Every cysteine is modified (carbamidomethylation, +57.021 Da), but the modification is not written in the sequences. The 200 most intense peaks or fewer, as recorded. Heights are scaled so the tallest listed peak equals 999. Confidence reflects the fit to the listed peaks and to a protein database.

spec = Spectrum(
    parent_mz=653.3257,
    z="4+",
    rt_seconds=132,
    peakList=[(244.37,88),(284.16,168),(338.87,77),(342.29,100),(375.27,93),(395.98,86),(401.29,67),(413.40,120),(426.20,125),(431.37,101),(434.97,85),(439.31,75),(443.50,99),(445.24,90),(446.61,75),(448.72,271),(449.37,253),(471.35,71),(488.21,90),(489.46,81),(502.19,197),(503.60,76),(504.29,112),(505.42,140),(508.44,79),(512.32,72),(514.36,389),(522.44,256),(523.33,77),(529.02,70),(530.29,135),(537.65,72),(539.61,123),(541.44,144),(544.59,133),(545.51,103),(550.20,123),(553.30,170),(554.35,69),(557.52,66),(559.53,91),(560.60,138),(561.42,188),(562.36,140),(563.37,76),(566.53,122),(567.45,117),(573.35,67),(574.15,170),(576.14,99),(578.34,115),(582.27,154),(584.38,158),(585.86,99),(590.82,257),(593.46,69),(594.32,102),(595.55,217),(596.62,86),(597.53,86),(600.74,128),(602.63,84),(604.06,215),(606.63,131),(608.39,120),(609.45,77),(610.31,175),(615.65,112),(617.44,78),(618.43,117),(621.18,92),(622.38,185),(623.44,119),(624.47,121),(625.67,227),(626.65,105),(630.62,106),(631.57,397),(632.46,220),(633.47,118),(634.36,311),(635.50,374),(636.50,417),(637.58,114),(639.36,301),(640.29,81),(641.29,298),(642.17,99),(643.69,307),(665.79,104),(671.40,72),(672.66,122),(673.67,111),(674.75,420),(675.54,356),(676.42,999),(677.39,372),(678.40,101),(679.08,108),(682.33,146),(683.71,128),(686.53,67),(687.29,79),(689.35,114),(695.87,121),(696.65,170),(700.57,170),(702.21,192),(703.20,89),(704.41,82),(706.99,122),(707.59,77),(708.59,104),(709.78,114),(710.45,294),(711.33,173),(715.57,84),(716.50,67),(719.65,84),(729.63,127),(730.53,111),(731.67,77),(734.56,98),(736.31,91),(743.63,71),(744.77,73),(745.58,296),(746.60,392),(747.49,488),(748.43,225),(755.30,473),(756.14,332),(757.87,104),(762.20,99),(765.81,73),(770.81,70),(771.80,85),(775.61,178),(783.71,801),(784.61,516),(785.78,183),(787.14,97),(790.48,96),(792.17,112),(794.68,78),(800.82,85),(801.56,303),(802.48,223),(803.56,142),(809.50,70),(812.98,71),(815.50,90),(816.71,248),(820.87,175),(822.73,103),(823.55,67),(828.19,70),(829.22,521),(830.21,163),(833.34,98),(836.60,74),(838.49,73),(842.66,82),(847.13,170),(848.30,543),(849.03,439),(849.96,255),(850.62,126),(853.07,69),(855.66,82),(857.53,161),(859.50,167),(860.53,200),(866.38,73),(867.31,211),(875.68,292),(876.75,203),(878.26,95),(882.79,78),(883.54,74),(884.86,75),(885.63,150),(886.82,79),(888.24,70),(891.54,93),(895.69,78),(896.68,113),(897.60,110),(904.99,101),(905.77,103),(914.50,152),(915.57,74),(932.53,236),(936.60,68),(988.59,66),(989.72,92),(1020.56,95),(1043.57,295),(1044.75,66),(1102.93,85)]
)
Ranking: {"LDIATGETIEFAEVLM[Dioxidation]VANGEEVK": "35%"}
Ion assignments: 342.29 (b3), 375.27 (y3), 413.40 (b4), 504.29 (y4), 514.36 (b5), 561.42 (y5), 631.57 (b12++), 700.57 (b7), 746.60 (y7), 801.56 (b8), 849.03 (y15++), 905.77 (y16++), 1043.57 (b10), 1044.75 (b10 13C)

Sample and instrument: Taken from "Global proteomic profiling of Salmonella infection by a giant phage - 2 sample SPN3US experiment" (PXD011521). Digestion enzyme: trypsin. Spectra from LTQ Orbitrap Velos. Fragment m/z values are accurate only to about 0.5.